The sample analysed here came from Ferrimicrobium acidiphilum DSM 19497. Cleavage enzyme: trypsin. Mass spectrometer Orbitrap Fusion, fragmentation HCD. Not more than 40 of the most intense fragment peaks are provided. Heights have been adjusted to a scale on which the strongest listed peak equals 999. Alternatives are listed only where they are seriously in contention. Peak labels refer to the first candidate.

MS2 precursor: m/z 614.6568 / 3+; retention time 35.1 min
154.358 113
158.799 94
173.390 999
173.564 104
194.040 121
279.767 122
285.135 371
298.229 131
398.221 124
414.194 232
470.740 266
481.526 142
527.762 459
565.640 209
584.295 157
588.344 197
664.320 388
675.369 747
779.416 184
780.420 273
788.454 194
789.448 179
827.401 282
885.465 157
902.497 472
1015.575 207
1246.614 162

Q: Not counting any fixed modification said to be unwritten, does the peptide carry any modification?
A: Yes, namely deamidation on Q12.

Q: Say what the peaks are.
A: 588.344 (y6), 675.369 (y7), 788.454 (y8), 902.497 (y9), 1015.575 (y10), 779.416 (y14²⁺), 285.135 (b2), 398.221 (b3), 664.320 (b5), 414.194 (b6²⁺), 470.740 (b7²⁺), 527.762 (b8²⁺), 584.295 (b9²⁺), 885.465 (y9-NH3)

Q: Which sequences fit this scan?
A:
1) FHIEHYLNLSAQ(deam)GIAK - 90%

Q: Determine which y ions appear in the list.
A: y6, y7, y8, y9, y10 and y14.

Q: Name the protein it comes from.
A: AI-2 transport protein TqsA (tqsA, A0A0D8FUB6), residues 126 to 141.

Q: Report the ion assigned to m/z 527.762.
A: Identity of m/z 527.762: b8²⁺ - the first 8 residues (FHIEHYLN), charge 2+.